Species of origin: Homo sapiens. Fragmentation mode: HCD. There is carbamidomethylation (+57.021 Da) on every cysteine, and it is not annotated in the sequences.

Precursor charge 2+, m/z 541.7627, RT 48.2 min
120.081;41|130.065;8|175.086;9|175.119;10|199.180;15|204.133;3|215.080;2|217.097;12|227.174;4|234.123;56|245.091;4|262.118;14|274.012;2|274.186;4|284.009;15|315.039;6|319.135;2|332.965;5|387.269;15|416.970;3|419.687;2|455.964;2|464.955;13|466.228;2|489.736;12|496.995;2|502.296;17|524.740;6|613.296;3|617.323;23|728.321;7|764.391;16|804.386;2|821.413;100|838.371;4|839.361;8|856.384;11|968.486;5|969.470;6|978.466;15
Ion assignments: y1 +R (175.119); y2 +V (274.186); y3 +L (387.269); y4 +D (502.296); y5 +D (617.323); y6 +F (764.391); y7 +G (821.413); y8 +F (968.486); b2 +NF (262.118); b3 +G (319.135); y7-NH3 (804.386); b2-NH3 (245.091); a2 (234.123); immonium F (120.081)
Best candidate: NFGFDDLVR
Chance of being right: 90%
Theoretical neutral mass: 1081.5193 Da; Matched intensity: 63%; Cleavages seen: 8 of 8; Protein match: HCLS1-associated protein X-1 (HAX1, O00165); Residues the ladder does not order: none